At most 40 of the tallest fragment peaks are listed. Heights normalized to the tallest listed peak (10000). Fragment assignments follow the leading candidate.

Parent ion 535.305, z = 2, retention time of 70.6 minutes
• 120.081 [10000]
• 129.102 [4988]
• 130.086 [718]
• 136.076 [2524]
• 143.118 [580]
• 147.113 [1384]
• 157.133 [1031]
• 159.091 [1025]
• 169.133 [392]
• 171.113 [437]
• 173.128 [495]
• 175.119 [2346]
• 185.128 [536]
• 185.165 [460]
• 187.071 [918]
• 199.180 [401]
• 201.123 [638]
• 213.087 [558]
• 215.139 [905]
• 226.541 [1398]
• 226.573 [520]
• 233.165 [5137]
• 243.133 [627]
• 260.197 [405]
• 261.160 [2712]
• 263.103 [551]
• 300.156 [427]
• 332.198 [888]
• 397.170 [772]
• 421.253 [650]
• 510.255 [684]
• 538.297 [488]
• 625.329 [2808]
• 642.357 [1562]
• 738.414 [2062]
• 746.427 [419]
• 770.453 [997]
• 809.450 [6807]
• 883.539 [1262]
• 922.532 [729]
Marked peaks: [(175.119, "y1"), (538.297, "y4"), (625.329, "y5"), (738.414, "y6"), (809.450, "y7"), (922.532, "y8"), (261.160, "b2"), (332.198, "b3"), (233.165, "a2"), (157.133, "internal-LA-CO"), (173.128, "internal-IS-CO"), (185.128, "internal-LA"), (201.123, "internal-IS"), (120.081, "immonium F"), (136.076, "immonium Y")]
Likeliest peptide: FLAISYSIR (50%) or FLALSYSIR (50%)
Leucine and isoleucine cannot be told apart here.
Precursor neutral mass: 1068.595 Da

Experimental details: Organism of origin: Fervidobacterium pennivorans DSM 9078. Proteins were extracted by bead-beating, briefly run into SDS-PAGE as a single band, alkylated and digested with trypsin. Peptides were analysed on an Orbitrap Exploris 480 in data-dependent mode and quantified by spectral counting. Recorded for this sample: strain: DSM 9078; genome: CP003260. Digestion was done with trypsin. The data come from Orbitrap Exploris 480.